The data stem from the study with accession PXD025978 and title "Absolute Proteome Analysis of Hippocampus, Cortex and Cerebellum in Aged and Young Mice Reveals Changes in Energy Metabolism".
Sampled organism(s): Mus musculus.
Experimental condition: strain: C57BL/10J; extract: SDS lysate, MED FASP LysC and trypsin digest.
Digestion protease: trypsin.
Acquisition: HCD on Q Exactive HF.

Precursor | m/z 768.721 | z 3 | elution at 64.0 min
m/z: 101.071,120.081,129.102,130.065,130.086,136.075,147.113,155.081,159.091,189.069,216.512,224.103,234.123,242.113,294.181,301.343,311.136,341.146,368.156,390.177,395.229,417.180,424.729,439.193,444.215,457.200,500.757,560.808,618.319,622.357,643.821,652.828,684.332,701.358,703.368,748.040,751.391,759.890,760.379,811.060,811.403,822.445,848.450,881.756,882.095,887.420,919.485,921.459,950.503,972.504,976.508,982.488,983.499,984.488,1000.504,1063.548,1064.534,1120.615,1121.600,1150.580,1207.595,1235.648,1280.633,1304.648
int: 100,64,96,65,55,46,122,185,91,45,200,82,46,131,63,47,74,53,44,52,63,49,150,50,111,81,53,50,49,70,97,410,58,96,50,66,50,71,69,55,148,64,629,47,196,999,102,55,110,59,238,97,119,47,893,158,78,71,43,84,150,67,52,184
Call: LTRSQDADLPGSSGAPENLTFK [secure]
Chemical formula: C98H158N28O36
Bond coverage: 13 of 21
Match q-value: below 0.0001
From protein: Afadin (Afdn, Q9QZQ1)
Protein's organism: Mus musculus
Measured neutral mass: 2303.141 Da
Stretches of unproven order: L1-D6, A7-D8, P16-E17, N18-L19
Peak annotations: 101.07 [Imm-Q], 120.08 [Imm-F], 129.10 [y1-H2O], 130.09 [y1-NH3], 147.11 [y1], 155.08 [int(PG)], 224.10 [int(PGS-H2O)], 242.11 [int(PGS)], 294.18 [y2], 341.15 [int(PEN)], 395.23 [y3], 424.73 [y7++], 444.22 [b8++], 500.76 [b9++], 622.36 [y5], 643.82 [y13-H2O++], 652.83 [y13++], 684.33 [b6-NH3], 701.36 [b6], 848.45 [y7], 887.42 [b8], 919.49 [y8], 976.51 [y9], 982.49 [b9-H2O], 983.50 [b9-H2O 13C], 1000.50 [b9], 1063.55 [y10], 1150.58 [y11], 1207.60 [y12], 1304.65 [y13]